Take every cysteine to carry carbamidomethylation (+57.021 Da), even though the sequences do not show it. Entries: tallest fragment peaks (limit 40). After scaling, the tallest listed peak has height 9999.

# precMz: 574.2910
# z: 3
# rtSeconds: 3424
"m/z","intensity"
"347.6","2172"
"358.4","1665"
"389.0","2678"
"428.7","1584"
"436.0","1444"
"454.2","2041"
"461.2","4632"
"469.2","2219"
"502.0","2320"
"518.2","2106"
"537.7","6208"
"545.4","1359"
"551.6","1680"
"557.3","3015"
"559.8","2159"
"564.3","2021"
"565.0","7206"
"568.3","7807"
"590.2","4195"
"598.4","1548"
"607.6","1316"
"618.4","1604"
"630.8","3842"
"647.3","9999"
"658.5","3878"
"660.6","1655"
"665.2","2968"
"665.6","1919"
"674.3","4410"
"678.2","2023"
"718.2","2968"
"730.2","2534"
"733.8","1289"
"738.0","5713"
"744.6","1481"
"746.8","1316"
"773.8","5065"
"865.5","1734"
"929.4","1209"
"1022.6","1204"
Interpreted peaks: 647.3 y6; 537.7 b10^2+; 773.8 b15^2+; 461.2 y4; 674.3 b13^2+; 590.2 y5; 630.8 b12^2+; 557.3 b11-H2O^2+; 665.2 b13-H2O^2+; 718.2 y7; 469.2 y9^2+; 865.5 y8; 428.7 b8^2+; 746.8 y14^2+
Suggested sequence: TKENLQAAFAGESQAR
Confidence: almost certain, 99%
Modified residues: none | Chemical formula: C72H117N23O26 | Calculated monoisotopic mass: 1719.8540 Da | Bonds covered: 9 of 15 | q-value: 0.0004 | Stretches of unproven order: T1-K2, E3-A7, Q14-A15

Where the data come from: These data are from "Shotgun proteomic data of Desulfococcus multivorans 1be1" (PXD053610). The sample under study is from Desulfococcus multivorans DSM 2059. Sample conditions: strain: 1be1 (DSM 2059); material: cells; extract: whole-cell lysate, tryptic digest (soluble proteins, shotgun). Proteins were proteolysed with trypsin. Instrument: Bruker Daltonics amaZon series. Fragment m/z values are accurate only to about 0.5.